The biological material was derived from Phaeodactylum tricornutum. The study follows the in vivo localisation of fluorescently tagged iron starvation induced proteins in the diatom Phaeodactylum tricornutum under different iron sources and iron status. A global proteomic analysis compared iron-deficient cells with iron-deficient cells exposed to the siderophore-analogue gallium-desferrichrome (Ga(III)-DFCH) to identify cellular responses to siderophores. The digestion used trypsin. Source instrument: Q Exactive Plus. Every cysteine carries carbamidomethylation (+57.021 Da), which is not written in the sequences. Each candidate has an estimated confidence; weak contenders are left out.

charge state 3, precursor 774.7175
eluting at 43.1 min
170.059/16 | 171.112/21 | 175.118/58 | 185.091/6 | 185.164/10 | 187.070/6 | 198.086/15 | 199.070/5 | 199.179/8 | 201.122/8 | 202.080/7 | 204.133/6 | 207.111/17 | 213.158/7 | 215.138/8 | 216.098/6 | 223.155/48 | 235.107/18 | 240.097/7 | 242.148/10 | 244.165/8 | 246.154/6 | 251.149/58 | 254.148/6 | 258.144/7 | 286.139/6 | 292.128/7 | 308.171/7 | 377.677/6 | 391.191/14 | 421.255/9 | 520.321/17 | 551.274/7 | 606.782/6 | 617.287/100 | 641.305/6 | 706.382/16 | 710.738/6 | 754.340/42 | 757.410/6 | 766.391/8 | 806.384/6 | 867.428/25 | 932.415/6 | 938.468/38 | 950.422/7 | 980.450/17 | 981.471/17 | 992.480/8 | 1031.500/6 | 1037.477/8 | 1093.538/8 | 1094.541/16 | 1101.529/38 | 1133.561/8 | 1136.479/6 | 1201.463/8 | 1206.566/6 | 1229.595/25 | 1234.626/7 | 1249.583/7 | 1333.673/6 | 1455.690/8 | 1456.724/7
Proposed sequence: HLGIVGECNIQYALHPESER, 0.99
Chemical formula: C100H156N30O32S
Monoisotopic mass: 2321.1223 Da
Intensity explained: 71%
Bonds covered: 15 of 19
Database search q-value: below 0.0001
Taxon: Phaeodactylum tricornutum
Precursor neutral mass: 2321.131 Da
Stretches of unproven order: H1-L2, G6-E7, P16-E17, S18-E19
Annotated peaks: 175.12 (y1+), 391.19 (y3+), 617.29 (y5+), 754.34 (y6+), 377.68 (y6++), 867.43 (y7+), 938.47 (y8+), 1101.53 (y9+), 551.27 (y9++), 1229.60 (y10+), 1456.72 (y12+), 251.15 (b2+), 308.17 (b3+), 421.26 (b4+), 520.32 (b5+), 706.38 (b7+), 980.45 (b9+), 1093.54 (b10+), 1455.69 (b13+), 606.78 (y10-NH3++), 223.16 (a2+), 171.11 (LG internal), 185.16 (IV-CO internal), 187.07 (GE internal), 207.11 (YA-CO internal), 213.16 (IV internal), 235.11 (YA internal), 242.15 (IQ internal), 286.14 (VGE internal), 292.13 (QY internal)